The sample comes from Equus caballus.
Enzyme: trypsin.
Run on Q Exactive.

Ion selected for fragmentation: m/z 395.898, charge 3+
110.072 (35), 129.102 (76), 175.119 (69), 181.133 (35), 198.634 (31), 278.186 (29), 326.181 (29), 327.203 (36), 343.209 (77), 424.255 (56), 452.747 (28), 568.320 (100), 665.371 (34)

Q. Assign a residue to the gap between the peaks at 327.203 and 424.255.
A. The interval measures 97.052 and matches proline (P), residue mass 97.053.

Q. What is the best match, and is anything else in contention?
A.
* KTPPPPPQPAR	firm

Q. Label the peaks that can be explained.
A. 175.119: y1 | 326.181: y3-NH3 | 327.203: b3 | 343.209: y3 | 424.255: b4 | 568.320: y5 | 665.371: y6